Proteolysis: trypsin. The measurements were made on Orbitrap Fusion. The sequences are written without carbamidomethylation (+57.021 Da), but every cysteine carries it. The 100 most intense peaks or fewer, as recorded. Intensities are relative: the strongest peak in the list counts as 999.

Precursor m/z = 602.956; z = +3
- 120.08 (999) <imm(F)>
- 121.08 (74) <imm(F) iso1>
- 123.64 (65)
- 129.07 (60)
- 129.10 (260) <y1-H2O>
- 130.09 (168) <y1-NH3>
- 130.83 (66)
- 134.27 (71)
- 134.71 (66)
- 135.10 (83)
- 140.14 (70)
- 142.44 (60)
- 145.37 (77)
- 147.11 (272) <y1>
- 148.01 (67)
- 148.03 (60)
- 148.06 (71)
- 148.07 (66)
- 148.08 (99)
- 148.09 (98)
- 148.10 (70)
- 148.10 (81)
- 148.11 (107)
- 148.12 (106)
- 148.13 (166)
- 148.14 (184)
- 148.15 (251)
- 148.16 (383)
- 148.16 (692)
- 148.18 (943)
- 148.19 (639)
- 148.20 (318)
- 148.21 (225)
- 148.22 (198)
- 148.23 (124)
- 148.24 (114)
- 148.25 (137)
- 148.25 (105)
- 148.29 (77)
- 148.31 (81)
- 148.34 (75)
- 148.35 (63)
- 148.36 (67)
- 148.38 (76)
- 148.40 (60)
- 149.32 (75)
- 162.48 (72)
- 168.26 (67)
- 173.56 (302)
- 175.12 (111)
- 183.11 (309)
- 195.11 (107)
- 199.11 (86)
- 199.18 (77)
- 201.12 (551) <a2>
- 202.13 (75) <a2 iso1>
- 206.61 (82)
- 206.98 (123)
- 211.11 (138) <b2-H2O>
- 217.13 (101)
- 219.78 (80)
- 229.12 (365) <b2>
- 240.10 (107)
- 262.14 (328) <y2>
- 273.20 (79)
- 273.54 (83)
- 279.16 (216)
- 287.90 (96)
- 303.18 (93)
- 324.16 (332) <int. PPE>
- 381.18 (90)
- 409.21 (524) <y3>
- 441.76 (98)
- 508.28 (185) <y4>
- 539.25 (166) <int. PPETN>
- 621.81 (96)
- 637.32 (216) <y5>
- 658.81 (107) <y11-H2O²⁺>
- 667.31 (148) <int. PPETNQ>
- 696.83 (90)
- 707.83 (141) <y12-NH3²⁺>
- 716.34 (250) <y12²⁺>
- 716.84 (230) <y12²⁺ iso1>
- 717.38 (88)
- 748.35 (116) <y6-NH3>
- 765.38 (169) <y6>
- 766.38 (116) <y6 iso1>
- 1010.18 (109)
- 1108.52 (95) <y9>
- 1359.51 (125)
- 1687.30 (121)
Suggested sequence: EVFPPETNQQEVFDK
How sure: 0.99
PTMs: none
Molecular formula: C81H119N19O28
Calculated monoisotopic mass: 1805.8472 Da
Matched intensity: 39%
Backbone bonds with an ion: 9 of 14
Neutral mass: 1805.846 Da
Order taken from the database: E1-V2, P4-E6, T7-Q9